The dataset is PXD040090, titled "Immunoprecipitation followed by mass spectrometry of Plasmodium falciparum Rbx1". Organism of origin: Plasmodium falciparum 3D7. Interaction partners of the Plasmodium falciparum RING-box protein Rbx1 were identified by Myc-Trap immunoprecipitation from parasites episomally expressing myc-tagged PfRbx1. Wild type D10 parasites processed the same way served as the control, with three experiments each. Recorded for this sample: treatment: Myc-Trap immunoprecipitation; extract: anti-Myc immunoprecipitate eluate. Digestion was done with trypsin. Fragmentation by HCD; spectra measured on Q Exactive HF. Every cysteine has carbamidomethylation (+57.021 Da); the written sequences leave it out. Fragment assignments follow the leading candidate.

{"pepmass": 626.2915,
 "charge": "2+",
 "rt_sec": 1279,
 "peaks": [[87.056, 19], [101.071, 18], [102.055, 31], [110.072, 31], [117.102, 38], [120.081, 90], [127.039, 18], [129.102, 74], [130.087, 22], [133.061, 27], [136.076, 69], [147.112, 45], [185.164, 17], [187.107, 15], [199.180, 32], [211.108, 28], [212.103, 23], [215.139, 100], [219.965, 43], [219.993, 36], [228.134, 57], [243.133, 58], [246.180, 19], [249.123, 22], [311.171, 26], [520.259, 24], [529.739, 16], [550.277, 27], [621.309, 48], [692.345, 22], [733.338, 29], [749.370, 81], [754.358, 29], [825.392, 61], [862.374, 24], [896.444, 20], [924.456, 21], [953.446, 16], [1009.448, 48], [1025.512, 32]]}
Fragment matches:
ion	m/z
y(1)	147.112
y(2)	246.180
y(6)	733.338
y(7)	862.374
y(8)	1009.448
b(2)	243.133
y(1)-H2O	129.102
y(1)-NH3	130.087
a(2)	215.139
immonium N	87.056
immonium E	102.055
immonium F	120.081
Shortlist: {"IEFEDENEVK": 0.99}
Calculated monoisotopic mass: 1250.5667 Da
Share of listed intensity explained: 38%
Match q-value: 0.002
Species: Plasmodium falciparum